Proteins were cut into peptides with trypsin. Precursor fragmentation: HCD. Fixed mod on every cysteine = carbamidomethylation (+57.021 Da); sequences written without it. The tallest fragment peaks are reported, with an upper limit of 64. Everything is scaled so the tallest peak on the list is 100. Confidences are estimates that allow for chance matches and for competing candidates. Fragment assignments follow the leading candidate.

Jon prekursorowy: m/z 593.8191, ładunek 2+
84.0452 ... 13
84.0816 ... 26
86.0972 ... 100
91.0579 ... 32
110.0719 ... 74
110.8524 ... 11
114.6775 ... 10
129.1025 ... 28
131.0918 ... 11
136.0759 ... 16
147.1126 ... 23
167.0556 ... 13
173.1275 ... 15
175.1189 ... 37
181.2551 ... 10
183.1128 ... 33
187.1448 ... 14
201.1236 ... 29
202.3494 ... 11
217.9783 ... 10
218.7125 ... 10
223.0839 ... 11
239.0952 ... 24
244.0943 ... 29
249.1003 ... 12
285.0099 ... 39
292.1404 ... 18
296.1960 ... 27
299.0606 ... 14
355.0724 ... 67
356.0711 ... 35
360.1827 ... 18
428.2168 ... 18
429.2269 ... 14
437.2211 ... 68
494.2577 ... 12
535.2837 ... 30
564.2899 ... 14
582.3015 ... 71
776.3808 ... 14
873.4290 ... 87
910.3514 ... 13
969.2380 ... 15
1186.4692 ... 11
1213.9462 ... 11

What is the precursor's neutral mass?
It is 1185.624 Da, since (m/z − 1.00728) × 2 gives that value.

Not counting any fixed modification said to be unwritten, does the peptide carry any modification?
The answer is no.

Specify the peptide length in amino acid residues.
A total of 12 residues.

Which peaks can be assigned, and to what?
y1 at 147.1126, y6 at 582.3015, y7 2+ at 360.1827, y8 at 776.3808, y9 at 873.4290, y9 2+ at 437.2211, b2 at 201.1236, y1-H2O at 129.1025, y6-H2O at 564.2899, y11-H2O 2+ at 535.2837, b2-H2O at 183.1128, b3-H2O at 296.1960, a2 at 173.1275, internal PGH at 292.1404, immonium K-NH3 at 84.0816, immonium L/I at 86.0972, immonium H at 110.0719

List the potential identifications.
VTLPGHPGHGSK
Conf.: very high, 99%